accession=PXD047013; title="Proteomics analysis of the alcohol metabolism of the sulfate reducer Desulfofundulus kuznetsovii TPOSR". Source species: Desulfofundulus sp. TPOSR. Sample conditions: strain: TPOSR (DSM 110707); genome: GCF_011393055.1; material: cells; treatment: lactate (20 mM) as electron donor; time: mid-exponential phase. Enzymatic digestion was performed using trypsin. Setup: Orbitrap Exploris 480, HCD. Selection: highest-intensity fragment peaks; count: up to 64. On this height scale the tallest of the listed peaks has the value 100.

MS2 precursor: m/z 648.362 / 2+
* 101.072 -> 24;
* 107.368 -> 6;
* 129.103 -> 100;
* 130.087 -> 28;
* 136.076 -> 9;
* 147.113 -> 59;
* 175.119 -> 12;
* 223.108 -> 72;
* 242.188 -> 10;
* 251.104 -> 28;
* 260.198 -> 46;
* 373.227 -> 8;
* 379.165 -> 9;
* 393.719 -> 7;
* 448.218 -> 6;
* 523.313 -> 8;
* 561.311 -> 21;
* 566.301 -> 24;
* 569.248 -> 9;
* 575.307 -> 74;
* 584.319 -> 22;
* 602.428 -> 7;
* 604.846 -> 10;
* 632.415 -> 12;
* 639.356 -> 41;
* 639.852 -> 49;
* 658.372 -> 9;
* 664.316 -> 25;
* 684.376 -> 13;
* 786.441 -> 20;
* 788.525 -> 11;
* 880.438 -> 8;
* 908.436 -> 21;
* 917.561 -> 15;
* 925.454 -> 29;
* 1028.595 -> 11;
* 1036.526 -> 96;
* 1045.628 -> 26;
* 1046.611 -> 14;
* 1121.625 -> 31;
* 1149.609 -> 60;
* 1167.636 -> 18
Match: SYQERPFKLK
Certainty: 99%
Calculated monoisotopic mass: 1294.7034 Da
Share of listed intensity explained: 80%
Cleavages seen: 8 of 9
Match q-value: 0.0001
Neutral mass: 1294.709 Da
Order not fixed by the main ion series: P6-F7
Fragment annotation: 101.072 = immonium Q, 129.103 = y1-H2O+, 130.087 = y1-NH3+, 136.076 = immonium Y, 147.113 = y1+, 223.108 = a2+, 242.188 = y2-H2O+, 251.104 = b2+, 260.198 = y2+, 373.227 = int(PFK), 379.165 = b3+, 523.313 = y8++, 566.301 = b9-H2O++, 575.307 = b9++, 604.846 = y9++, 632.415 = y5+, 639.356 = prec-H2O++, 639.852 = prec-NH3++, 664.316 = b5+, 788.525 = y6+, 880.438 = a7+, 908.436 = b7+, 917.561 = y7+, 1028.595 = y8-NH3+, 1036.526 = b8+, 1045.628 = y8+, 1149.609 = b9+